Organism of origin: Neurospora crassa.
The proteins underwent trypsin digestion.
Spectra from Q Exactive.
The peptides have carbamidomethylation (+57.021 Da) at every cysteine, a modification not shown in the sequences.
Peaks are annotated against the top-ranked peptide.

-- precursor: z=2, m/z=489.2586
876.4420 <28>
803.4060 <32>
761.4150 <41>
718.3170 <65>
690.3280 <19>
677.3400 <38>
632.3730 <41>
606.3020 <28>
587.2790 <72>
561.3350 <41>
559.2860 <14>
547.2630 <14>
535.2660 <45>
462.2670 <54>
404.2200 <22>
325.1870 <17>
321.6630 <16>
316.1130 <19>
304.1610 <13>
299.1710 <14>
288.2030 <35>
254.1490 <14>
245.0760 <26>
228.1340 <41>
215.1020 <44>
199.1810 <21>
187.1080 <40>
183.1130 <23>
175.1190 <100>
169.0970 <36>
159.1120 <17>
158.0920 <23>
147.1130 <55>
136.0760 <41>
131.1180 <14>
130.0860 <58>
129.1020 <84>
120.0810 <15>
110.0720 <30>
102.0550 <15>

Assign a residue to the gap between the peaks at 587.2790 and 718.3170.
The gap is 131.0380, which matches methionine (M), residue mass 131.0405.

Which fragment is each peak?
147.11  y1
187.11  b2
587.28  b5
718.32  b6
129.10  y1-H2O
130.09  y1-NH3
169.10  b2-H2O
159.11  a2
559.29  a5
690.33  a6
102.06  E immonium

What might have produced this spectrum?
SVRDEMIK
Confidence in the match: high

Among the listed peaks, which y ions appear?
y1.

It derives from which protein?
DUF1682 domain-containing protein (NCU06200, Q7SBC3), residues 380 to 387.

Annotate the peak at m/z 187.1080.
m/z 187.1080 is identified as b2, representing the first 2 residues (SV), charge 1+.